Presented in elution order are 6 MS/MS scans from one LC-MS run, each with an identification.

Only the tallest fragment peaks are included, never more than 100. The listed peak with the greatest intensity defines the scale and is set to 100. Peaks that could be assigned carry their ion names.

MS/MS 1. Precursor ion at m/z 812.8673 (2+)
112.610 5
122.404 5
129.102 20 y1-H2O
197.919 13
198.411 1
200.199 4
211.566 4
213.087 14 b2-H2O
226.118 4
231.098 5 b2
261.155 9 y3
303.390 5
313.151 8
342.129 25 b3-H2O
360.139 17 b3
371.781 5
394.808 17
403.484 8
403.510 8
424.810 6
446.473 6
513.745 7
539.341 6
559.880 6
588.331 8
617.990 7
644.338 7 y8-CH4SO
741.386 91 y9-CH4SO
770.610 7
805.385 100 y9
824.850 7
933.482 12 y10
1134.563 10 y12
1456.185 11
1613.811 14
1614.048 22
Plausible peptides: {"ETEMSNKPTAGAM[Oxidation]GGK": "90%"}
Theoretical neutral mass: 1623.7233 Da
Bonds covered: 6 of 15
Residues the ladder does not order: E1-T2, S5-N6, P8-M13, G14-K16

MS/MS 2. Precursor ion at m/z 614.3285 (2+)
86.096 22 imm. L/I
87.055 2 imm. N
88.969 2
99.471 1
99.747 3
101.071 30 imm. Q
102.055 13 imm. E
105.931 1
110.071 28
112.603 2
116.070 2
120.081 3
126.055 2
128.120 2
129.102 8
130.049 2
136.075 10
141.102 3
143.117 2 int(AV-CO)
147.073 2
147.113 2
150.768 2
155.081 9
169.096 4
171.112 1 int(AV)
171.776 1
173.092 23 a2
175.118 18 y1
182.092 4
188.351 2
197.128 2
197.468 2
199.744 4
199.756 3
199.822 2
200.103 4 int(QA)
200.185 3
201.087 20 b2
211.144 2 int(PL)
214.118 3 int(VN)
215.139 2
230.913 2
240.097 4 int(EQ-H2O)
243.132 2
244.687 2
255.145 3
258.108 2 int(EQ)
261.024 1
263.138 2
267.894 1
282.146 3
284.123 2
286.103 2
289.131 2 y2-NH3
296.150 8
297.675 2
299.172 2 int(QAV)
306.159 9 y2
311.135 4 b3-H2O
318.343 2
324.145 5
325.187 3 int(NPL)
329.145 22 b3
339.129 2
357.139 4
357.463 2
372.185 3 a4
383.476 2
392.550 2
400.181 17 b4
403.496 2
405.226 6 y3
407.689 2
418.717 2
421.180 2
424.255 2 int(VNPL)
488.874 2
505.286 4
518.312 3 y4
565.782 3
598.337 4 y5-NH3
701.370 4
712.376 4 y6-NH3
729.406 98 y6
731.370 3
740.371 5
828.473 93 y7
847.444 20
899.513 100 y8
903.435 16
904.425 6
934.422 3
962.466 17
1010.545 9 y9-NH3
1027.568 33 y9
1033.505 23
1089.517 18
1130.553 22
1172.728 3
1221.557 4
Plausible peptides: {"AEQAVNPLVMR": "99%"}
Theoretical neutral mass: 1226.6441 Da
Bonds covered: 8 of 10
Residues the ladder does not order: A1-E2, N6-P7
Probably co-isolated: PPADGTSQWLR/2 at m/z 614.31, with 847.444 -> y7; 962.466 -> y8; 1033.505 -> y9; 1130.553 -> y10

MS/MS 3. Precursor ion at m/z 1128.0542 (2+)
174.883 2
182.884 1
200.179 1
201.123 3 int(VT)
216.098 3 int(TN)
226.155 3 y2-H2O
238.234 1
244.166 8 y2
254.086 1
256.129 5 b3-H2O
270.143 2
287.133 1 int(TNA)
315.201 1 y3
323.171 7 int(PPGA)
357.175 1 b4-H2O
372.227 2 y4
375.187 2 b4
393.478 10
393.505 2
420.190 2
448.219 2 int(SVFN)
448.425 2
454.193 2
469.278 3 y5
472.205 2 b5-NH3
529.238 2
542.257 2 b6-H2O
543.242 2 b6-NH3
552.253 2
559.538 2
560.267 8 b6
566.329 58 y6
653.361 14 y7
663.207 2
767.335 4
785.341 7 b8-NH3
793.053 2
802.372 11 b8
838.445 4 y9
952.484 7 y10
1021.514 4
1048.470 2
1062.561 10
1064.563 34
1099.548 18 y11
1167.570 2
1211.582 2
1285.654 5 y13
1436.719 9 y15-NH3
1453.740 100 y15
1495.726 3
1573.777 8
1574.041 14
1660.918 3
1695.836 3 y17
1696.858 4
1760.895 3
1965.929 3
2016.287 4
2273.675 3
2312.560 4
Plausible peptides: {"SSVTNANQPASVFNANSPPGAPK": "99%"}
Theoretical neutral mass: 2254.0978 Da
Bonds covered: 13 of 22
Residues the ladder does not order: S1-T4, N5-A6, N7-Q8, P9-A10, S11-V12, A15-N16, P22-K23

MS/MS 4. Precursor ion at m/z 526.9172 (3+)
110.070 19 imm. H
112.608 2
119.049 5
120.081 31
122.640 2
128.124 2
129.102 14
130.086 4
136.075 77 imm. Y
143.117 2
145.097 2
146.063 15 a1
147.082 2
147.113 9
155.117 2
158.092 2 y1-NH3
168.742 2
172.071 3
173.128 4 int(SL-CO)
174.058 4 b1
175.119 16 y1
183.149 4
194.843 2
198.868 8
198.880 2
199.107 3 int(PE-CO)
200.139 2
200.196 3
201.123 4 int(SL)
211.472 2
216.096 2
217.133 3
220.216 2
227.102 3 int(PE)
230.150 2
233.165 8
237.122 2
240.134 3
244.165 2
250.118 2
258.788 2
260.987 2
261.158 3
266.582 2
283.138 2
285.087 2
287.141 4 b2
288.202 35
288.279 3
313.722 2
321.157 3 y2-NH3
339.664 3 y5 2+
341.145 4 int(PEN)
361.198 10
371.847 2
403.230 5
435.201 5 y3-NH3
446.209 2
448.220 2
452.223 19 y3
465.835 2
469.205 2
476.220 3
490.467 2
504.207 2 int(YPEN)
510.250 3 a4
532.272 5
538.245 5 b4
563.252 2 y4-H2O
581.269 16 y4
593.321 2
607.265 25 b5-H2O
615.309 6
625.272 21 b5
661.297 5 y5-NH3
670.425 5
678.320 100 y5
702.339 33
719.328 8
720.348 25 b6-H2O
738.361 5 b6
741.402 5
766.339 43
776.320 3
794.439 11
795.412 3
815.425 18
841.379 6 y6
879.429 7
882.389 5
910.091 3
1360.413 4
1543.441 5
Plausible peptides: {"[Acetyl]-MLNHSLYPENYR": "99%"}
Theoretical neutral mass: 1577.7297 Da
Bonds covered: 9 of 11
Residues the ladder does not order: N3-H4, N10-Y11

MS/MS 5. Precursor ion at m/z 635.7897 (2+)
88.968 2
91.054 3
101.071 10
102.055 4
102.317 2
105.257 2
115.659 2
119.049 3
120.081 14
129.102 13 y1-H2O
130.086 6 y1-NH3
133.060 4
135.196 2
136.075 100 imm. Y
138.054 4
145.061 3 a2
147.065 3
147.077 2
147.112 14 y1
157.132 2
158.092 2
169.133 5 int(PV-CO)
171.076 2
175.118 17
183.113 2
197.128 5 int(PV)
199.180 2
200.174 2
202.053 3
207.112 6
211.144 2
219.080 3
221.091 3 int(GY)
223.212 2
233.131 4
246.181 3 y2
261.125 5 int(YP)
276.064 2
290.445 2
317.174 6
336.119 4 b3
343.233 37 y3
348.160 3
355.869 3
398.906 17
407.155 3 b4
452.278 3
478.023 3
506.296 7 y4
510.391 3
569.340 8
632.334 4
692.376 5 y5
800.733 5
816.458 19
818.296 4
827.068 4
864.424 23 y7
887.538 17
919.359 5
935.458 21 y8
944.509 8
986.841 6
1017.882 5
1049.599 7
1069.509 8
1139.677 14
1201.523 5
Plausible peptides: {"DGYAGDWYPVK": "99%"}
Theoretical neutral mass: 1269.5666 Da
Bonds covered: 7 of 10
Residues the ladder does not order: D1-Y3, G5-D6

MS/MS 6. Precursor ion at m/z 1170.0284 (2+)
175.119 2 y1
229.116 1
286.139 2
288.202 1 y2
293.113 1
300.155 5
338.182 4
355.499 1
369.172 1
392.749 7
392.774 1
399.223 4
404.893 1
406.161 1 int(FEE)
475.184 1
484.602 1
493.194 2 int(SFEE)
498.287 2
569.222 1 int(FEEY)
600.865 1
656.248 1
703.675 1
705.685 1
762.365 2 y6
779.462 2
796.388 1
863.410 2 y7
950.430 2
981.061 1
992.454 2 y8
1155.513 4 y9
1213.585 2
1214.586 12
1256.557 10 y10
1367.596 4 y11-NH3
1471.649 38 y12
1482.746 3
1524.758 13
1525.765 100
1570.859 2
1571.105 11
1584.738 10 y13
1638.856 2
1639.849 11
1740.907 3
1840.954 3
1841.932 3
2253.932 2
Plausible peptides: {"VSFEEYISQTYETSEEELR": "99%"}
Theoretical neutral mass: 2338.0489 Da
Bonds covered: 9 of 18
Residues the ladder does not order: V1-Y6, S8-Q9, S14-E17
Probably co-isolated: LGEVVTTIPTIGFNVETVEYR/2 at m/z 1169.12, with 300.155 -> b3; 338.182 -> y2; 399.223 -> b4; 796.388 -> y6; 1213.585 -> y10; 1524.758 -> y13

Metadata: The sample material stems from Schistosoma mansoni. Sample conditions: material: esophageal fragment of adult worm; time: adult, 45 days after mouse infection. Proteolysis: trypsin. MS instrument: Q Exactive HF.